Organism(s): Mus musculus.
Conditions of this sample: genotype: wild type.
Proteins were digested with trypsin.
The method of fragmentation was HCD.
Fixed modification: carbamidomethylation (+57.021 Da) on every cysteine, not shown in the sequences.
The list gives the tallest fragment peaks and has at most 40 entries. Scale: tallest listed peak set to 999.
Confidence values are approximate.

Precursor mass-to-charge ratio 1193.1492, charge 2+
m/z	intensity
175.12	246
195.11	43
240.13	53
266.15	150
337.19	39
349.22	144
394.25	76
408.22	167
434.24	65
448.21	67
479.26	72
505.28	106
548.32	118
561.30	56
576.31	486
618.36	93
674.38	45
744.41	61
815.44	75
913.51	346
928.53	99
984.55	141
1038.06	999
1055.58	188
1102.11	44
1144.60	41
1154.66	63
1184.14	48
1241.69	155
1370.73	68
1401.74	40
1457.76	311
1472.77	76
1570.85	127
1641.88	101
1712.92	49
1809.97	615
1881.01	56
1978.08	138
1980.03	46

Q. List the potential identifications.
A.
1. (-17.03)-QAKPPAPAAISESVAAPAALLSADR (prob. 0.99)

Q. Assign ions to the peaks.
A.
- y22²⁺, 1038.06
- y19, 1809.97
- b6, 576.31
- y9, 913.51
- y15, 1457.76
- y1, 175.12
- y11, 1055.58
- b4, 408.22
- y13, 1241.69
- int(PPA), 266.15
- y10, 984.55
- y21, 1978.08
- y16, 1570.85
- a6, 548.32
- b5, 505.28
- y17, 1641.88
- b10, 928.53
- int(AKPP), 394.25
- b16, 1472.77
- b9, 815.44
- y14, 1370.73
- y4, 448.21
- int(PPAPA), 434.24
- y12, 1154.66
- b8, 744.41
- y20, 1881.01
- y5, 561.30
- int(APA), 240.13
- y18, 1712.92
- precursor-H2O²⁺, 1184.14
- y6, 674.38
- y23²⁺, 1102.11
- int(PP), 195.11
- b12, 1144.60
- b15, 1401.74
- int(PAPA), 337.19